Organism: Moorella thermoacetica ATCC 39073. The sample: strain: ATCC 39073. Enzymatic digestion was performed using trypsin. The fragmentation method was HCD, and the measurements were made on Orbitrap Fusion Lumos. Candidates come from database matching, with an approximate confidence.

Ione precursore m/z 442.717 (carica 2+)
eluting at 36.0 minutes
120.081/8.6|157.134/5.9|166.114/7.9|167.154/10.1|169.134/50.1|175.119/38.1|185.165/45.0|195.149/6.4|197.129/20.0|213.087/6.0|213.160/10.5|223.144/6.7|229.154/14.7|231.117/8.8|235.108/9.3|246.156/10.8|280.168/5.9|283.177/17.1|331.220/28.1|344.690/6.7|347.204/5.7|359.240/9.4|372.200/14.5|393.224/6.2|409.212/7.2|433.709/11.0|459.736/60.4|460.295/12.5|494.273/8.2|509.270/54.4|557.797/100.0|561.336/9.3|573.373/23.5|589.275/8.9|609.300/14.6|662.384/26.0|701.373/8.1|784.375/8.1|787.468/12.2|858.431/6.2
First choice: QFDTFAR [0.90]
PTMs: none | Elemental formula: C40H57N11O12 | Theoretical neutral mass: 883.4188 Da | Share of listed intensity explained: 13% | Cleavages seen: 5 of 6 | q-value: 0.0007 | Residues the ladder does not order: Q1-F2
Annotation:
120.081  imm F
175.119  y1+
246.156  y2+
393.224  y3+
433.709  p-H2O++
494.273  y4+
609.300  y5+